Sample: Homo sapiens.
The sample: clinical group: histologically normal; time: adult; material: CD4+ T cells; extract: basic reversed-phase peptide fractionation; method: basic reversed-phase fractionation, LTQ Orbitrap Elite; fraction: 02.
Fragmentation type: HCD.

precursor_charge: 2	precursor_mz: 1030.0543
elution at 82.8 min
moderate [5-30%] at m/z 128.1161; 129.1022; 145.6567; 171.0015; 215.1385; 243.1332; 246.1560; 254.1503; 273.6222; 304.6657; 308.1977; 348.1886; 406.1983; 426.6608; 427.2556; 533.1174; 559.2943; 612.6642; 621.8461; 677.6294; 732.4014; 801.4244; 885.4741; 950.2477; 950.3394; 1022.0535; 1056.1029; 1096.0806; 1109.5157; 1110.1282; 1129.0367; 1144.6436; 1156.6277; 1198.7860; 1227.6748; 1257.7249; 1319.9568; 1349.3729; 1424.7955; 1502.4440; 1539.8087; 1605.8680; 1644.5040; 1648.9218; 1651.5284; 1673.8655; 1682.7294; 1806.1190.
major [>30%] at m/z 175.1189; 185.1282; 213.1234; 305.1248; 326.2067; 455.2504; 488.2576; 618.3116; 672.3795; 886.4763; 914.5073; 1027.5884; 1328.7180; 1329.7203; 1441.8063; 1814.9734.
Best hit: [+42.0106]-AVLEYLTAEILELAGNAAR
Match confidence: secure, 99%
Modified residues: acetylation on the N-terminus; Elemental formula: C92H151N23O30; Monoisotopic mass: 2058.0997 Da; Matched intensity: 55%; Backbone bonds with an ion: 15 of 18; Neutral mass: 2058.094 Da; Order not shown by the fragments: A1-V2, G15-A17
Ion assignments:
455.2504  b4
213.1234  b2
1329.7203  y13 M+1
1441.8063  y14
326.2067  b3
1027.5884  y10
1328.7180  y13
488.2576  y5
672.3795  y7
175.1189  y1
914.5073  y9
185.1282  a2
618.3116  b5
243.1332  internal LE
1227.6748  y12
1156.6277  y11
215.1385  internal LT
801.4244  y8
246.1560  y2
559.2943  y6
885.4741  b8-H2O
406.1983  internal LEY
308.1977  b3-H2O
427.2556  a4